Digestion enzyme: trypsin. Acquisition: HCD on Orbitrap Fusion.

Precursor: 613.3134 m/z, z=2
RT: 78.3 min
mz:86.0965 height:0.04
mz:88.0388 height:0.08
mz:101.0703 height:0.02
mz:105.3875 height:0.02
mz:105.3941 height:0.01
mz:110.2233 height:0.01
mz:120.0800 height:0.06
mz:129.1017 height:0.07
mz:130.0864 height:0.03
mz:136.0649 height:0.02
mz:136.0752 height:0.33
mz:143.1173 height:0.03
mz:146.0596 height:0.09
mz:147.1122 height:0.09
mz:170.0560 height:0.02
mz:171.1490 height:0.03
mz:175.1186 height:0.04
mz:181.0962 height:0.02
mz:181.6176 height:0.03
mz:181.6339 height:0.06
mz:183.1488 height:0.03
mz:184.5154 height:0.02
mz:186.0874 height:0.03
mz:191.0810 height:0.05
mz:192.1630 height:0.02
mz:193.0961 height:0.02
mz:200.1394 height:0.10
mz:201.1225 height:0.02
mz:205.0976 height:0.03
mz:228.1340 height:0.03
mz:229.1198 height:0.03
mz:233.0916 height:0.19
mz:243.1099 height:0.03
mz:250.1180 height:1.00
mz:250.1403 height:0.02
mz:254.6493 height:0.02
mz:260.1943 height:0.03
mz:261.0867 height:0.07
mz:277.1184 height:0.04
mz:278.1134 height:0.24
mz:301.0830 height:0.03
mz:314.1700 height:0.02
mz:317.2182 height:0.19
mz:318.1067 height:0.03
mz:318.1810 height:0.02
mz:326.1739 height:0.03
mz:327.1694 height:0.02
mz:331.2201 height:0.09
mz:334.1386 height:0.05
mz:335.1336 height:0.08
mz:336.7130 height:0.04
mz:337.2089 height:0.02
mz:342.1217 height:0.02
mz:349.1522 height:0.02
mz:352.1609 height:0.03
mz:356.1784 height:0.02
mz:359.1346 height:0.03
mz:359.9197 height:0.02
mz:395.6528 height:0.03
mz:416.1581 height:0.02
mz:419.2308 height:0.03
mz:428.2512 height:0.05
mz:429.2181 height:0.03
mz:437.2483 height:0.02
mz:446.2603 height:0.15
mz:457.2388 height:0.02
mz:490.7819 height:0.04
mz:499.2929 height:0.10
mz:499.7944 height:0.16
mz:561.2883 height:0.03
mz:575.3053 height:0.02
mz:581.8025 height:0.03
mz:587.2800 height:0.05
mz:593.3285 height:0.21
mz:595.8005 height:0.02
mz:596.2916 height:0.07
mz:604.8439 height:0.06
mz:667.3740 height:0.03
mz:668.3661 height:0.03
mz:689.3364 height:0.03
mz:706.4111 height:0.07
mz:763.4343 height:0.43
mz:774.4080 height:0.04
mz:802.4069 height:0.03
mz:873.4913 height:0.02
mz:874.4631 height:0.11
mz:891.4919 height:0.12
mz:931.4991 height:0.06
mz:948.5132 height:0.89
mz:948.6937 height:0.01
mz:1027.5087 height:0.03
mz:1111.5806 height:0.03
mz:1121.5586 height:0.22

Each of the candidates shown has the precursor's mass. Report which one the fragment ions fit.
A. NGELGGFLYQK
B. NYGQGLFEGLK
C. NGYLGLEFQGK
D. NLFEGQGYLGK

B, namely NYGQGLFEGLK.

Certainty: 99%
Identified fragments: y1 (147.1122), y2 (260.1943), y3 (317.2182), y4 (446.2603), y5 (593.3285), y6 (706.4111), y7 (763.4343), y8 (891.4919), y9 (948.5132), y10 (1111.5806), b2 (278.1134), b3 (335.1336), y1-H2O (129.1017), y1-NH3 (130.0864), y4-H2O (428.2512), y8-NH3 (874.4631), y8-H2O^2 (437.2483), b2-NH3 (261.0867), b3-NH3 (318.1067), a2 (250.1180), internal GQ (186.0874), internal GQG (243.1099), internal FE (277.1184), internal GLF (318.1810), internal FEG (334.1386), internal YGQ (349.1522), Imm-L/I (86.0965), Imm-Q (101.0703), Imm-F (120.0800), Imm-Y (136.0752)